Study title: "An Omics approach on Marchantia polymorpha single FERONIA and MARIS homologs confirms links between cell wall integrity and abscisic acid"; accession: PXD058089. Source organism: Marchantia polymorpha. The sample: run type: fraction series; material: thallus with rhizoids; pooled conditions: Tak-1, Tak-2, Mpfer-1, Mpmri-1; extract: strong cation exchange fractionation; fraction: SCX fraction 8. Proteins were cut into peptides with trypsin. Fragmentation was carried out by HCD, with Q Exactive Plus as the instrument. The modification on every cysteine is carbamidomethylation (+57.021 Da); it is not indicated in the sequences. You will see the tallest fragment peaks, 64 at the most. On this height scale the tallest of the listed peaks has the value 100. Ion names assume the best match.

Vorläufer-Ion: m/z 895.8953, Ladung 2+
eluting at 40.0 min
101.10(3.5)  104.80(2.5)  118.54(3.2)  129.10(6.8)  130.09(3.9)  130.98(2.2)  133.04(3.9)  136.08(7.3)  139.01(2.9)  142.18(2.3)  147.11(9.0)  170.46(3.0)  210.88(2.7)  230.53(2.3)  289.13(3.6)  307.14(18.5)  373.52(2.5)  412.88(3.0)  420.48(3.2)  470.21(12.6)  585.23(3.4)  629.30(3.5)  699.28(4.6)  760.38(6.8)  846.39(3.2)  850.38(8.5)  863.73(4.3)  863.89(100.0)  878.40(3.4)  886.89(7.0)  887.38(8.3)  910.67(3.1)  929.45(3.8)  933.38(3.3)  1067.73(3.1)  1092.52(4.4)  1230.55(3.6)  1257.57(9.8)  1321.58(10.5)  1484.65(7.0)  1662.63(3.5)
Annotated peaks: 129.10 y(1)-18, 130.09 y(1)-17, 133.04 imm(C(cam)), 136.08 imm(Y), 147.11 y(1), 289.13 y(2)-18, 307.14 y(2), 470.21 y(3), 585.23 y(4), 699.28 y(5), 863.89 precursor-64^2+, 886.89 precursor-18^2+, 887.38 precursor-17^2+, 929.45 b(9), 933.38 y(7), 1092.52 b(10), 1230.55 y(10), 1321.58 b(12), 1484.65 b(13)
Sequences that fit:
  AM(ox)GERPTVAYNDYCK 99%
Formula: C75H115N21O26S2
Calculated mass: 1789.7764 Da
Mass error: -0.2 ppm
Observed mass: 1789.776 Da
Residues whose order the peaks leave open: A1-R5, P6-V8